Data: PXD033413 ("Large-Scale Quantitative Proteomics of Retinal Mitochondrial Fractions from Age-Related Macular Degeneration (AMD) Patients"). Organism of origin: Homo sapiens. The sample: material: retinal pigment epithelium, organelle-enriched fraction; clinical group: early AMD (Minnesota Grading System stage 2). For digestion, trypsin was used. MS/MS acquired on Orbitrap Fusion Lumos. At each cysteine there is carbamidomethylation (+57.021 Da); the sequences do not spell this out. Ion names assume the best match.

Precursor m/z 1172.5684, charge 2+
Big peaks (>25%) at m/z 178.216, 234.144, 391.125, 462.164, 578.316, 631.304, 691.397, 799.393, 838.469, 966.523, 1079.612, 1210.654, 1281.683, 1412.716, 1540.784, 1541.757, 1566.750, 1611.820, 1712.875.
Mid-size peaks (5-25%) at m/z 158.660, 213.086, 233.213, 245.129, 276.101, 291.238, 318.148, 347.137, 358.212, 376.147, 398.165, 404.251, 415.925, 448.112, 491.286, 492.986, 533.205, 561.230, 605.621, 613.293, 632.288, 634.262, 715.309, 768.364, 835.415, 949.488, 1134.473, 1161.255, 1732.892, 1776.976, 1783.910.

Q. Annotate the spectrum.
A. 234.144 is y2 | 404.251 is y4 | 491.286 is y5 | 578.316 is y6 | 691.397 is y7 | 838.469 is y8 | 966.523 is y9 | 1079.612 is y10 | 1210.654 is y11 | 1281.683 is y12 | 1412.716 is y13 | 1540.784 is y14 | 1611.820 is y15 | 1712.875 is y16 | 1783.910 is y17 | 318.148 is b3 | 561.230 is b5 | 1134.473 is b11 | 949.488 is y9-NH3 | 715.309 is b7-H2O | 276.101 is internal M[+15.9949]Q | 347.137 is internal AM[+15.9949]Q | 391.125 is internal M[+15.9949]QD | 462.164 is internal AM[+15.9949]QD

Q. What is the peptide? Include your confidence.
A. VAM[+15.9949]QDATAQMAMLQFISSGLSK, 0.99

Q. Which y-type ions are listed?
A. y2, y4, y5, y6, y7, y8, y9, y10, y11, y12, y13, y14, y15, y16 and y17.